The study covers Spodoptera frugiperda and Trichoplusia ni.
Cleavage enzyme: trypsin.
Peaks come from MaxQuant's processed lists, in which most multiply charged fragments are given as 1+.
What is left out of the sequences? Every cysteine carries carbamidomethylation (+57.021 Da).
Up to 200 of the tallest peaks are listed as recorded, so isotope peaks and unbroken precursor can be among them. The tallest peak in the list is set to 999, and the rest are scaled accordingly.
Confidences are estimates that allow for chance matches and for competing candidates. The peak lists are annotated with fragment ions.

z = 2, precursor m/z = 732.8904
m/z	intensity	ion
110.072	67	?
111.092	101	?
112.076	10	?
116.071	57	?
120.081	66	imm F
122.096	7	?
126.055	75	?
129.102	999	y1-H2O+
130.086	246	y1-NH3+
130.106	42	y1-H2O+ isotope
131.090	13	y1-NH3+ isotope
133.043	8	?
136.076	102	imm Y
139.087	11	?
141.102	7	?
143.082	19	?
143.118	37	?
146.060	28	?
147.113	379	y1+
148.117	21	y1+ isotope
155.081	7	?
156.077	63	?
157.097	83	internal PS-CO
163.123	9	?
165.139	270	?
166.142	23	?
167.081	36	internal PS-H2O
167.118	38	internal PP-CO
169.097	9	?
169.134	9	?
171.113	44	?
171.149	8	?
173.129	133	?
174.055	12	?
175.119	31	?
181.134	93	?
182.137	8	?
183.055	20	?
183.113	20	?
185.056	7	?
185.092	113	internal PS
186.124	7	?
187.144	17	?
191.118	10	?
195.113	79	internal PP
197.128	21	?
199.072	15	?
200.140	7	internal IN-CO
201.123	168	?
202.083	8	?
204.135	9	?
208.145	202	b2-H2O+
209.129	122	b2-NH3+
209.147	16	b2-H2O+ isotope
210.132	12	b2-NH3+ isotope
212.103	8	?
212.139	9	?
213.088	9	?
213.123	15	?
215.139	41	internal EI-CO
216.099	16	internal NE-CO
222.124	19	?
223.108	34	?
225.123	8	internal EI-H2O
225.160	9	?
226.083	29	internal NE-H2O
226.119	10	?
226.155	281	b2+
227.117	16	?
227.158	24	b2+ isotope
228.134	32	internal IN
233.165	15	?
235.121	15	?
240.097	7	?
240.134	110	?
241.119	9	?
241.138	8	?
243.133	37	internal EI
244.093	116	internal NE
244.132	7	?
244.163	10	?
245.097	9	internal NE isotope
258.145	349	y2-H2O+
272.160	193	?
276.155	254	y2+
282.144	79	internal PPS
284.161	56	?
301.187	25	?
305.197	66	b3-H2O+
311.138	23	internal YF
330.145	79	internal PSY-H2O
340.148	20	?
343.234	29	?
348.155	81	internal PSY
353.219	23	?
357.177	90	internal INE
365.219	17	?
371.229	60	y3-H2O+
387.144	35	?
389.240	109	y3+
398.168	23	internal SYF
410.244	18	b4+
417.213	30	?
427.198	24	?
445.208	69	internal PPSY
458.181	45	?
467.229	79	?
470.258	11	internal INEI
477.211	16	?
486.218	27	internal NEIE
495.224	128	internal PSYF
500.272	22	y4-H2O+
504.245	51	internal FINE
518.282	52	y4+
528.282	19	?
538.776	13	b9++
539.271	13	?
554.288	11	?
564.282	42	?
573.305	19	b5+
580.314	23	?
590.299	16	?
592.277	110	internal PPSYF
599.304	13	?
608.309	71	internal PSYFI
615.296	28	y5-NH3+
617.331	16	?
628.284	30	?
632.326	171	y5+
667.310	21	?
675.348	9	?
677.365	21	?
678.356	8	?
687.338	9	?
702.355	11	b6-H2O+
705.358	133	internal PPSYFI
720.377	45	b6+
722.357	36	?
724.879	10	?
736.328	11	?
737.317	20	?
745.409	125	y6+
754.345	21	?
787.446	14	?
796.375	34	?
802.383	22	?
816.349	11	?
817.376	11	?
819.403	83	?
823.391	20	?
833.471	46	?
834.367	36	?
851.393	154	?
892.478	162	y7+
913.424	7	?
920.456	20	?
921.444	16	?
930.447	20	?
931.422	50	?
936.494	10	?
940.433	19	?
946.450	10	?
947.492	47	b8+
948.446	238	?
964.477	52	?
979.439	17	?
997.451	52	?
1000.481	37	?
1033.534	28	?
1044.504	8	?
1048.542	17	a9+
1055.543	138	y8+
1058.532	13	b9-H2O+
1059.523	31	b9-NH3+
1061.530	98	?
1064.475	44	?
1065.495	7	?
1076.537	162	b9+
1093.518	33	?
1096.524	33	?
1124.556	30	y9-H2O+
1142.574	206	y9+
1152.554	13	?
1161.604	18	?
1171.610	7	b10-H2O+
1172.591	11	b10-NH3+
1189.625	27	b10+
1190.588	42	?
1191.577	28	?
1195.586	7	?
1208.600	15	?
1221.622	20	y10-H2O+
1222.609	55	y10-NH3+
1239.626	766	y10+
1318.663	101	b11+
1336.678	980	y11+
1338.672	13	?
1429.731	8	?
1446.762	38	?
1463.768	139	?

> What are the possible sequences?
KPPSYFINEIEK
How sure: high